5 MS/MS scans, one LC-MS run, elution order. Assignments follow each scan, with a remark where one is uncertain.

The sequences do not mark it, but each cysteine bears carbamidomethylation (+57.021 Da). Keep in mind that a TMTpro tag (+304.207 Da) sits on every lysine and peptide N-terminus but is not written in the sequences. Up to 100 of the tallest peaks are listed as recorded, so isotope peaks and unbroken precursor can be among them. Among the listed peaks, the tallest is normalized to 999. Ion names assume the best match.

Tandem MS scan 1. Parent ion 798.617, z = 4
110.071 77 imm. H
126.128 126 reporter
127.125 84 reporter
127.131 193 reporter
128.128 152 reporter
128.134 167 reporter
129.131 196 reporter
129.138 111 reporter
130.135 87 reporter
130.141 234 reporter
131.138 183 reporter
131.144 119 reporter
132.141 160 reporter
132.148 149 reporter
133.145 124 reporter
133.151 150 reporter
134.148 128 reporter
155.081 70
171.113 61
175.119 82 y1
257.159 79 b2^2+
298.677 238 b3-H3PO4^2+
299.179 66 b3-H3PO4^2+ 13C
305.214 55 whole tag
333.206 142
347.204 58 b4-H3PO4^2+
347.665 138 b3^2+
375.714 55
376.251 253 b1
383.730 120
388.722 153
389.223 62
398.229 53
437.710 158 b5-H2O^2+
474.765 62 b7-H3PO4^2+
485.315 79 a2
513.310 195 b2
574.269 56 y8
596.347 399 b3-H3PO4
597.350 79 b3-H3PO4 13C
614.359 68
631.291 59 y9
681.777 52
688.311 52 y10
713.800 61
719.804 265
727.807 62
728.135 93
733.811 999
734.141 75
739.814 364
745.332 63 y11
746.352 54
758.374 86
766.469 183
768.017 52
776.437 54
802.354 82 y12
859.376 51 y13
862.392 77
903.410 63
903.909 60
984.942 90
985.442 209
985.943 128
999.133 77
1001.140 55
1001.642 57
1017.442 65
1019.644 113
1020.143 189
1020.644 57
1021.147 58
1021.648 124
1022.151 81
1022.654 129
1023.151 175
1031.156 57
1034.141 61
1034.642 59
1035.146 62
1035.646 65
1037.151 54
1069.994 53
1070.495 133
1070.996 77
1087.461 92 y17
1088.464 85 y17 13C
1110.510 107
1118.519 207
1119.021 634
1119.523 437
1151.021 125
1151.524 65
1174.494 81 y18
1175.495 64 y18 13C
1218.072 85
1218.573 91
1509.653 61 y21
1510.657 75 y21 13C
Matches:
  AHT(ph)PTPGIYM(ox)GRPTHSGGGGGGGGGGGGGGGGR, 75%
  AHTPT(ph)PGIYM(ox)GRPTHSGGGGGGGGGGGGGGGGR, 20%
The fragments leave the site open.

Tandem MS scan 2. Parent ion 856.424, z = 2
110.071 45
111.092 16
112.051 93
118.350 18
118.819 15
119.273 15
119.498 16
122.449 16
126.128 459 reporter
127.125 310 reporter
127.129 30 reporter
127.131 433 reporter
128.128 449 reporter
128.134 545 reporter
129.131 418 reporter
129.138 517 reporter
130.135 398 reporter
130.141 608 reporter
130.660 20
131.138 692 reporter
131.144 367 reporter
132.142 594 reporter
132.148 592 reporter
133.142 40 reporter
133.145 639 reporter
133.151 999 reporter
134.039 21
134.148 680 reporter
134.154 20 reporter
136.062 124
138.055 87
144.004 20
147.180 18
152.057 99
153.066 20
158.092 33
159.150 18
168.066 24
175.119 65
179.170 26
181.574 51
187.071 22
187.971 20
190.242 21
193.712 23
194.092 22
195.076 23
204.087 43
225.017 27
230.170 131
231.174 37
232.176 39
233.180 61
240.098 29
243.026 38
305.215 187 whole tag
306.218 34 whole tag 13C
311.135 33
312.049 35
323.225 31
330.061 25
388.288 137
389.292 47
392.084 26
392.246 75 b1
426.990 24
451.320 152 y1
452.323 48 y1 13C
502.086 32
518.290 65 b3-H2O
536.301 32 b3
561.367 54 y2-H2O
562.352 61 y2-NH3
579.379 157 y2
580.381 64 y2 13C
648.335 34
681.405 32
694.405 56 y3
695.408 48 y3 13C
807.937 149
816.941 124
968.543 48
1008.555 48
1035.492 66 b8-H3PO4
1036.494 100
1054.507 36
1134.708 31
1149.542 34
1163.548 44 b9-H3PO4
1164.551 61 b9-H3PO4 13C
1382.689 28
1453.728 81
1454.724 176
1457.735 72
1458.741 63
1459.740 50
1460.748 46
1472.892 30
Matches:
  SGSES(ph)SVDQK, 75%
  SGSESS(ph)VDQK, 15%
  SGS(ph)ESSVDQK, 10%
The fragments leave the site open.

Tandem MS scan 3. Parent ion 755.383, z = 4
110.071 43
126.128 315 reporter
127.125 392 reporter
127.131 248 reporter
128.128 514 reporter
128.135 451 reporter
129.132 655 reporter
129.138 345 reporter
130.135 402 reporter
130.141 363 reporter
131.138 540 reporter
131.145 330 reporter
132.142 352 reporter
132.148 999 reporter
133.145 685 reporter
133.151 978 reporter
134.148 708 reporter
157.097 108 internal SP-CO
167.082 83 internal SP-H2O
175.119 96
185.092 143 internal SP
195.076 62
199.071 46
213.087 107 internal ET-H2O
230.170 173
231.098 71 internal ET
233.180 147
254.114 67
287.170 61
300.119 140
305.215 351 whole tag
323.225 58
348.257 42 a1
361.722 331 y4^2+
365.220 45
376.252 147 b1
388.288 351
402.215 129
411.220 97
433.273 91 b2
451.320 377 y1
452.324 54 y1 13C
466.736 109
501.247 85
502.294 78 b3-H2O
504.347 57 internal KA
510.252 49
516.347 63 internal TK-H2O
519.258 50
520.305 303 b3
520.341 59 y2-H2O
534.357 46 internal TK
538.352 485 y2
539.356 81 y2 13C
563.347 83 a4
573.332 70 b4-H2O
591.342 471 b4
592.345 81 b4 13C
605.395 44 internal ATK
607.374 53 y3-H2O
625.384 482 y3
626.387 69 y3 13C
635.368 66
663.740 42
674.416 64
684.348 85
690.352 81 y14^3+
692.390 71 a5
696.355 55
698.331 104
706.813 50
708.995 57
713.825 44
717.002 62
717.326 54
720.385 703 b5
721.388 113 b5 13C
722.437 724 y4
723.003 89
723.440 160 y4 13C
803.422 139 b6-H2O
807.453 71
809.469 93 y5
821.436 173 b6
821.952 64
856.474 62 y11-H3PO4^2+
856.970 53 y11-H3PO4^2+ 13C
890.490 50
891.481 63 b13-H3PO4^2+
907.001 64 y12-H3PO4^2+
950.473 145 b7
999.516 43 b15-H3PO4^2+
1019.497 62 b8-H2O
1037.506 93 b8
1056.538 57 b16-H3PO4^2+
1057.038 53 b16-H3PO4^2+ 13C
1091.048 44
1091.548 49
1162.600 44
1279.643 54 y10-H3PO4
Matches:
  AGSAETESATKAS(ph)TDNSPSSK, 65%
  AGSAETESAT(ph)KASTDNSPSSK, 20%
  AGSAETESATKAST(ph)DNSPSSK, 15%
The fragments leave the site open.

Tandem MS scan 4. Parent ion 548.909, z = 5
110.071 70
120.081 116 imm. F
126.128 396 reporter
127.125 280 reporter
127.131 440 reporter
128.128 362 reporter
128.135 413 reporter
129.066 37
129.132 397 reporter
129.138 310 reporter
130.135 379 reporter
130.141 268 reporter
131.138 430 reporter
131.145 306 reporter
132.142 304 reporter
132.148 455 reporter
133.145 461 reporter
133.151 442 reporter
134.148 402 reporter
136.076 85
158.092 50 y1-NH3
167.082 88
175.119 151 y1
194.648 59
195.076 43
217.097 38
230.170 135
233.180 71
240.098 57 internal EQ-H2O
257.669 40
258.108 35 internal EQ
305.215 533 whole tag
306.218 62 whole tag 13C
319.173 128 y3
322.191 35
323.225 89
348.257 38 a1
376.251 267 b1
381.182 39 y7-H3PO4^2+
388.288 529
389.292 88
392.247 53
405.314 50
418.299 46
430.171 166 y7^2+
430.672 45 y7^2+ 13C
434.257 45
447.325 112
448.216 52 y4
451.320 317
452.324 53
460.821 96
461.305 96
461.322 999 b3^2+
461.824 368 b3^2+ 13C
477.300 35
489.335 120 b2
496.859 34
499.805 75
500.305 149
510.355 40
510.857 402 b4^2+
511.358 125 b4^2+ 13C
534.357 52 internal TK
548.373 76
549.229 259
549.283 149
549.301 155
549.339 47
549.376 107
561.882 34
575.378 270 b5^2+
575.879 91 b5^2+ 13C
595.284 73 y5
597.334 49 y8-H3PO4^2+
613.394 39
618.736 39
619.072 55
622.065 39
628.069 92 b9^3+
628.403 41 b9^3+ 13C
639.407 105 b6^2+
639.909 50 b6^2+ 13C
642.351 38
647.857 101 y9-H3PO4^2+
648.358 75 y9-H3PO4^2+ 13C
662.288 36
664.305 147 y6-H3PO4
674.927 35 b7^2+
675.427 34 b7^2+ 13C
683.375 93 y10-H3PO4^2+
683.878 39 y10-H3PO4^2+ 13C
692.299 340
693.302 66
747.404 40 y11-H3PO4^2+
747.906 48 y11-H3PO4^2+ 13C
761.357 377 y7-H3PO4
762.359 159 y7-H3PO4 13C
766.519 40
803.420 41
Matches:
  AIKVEQATKPS(ph)FESGR, 99%
Theoretical neutral mass: 2739.5142 Da

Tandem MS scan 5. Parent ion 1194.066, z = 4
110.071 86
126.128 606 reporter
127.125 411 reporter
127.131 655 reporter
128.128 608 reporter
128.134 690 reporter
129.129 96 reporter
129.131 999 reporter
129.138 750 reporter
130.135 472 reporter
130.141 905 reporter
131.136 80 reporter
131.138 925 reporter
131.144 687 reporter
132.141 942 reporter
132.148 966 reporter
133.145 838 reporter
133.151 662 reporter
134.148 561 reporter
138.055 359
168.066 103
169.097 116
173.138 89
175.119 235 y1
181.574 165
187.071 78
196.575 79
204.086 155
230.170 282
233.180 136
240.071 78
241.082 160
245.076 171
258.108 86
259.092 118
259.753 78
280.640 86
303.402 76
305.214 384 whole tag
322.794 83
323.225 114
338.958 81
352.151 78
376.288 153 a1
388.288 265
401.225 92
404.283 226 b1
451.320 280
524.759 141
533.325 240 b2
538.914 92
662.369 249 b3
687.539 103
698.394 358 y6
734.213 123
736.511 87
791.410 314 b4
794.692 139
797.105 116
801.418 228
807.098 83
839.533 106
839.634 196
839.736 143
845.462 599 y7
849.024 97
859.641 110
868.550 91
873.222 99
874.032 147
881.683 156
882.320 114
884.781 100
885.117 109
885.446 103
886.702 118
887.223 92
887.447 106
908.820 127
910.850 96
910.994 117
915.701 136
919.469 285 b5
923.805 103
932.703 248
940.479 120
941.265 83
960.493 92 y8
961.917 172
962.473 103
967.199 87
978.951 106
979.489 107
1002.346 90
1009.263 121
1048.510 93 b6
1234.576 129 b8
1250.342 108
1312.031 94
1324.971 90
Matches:
  VEEEQEADEEDVSEEEAES(ph)KEGTNKDFPQNAIR, 35%
  VEEEQEADEEDVSEEEAESKEGT(ph)NKDFPQNAIR, 30%
  VEEEQEADEEDVS(ph)EEEAESKEGTNKDFPQNAIR, 25%
The fragments leave the site open.

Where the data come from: The sample was obtained from Homo sapiens. Organoids were sonicated and digested with trypsin on S-Traps, then labelled in five TMTpro 16-plexes with a pooled reference channel. Peptides were split for high-pH reverse-phase fractionation (8 fractions) and Fe-NTA phosphopeptide enrichment (5 fractions), then analysed on an Orbitrap Fusion Lumos. The sample: material: cortical organoids. Digestion: trypsin. Note that the data were acquired on Orbitrap Fusion Lumos with HCD fragmentation.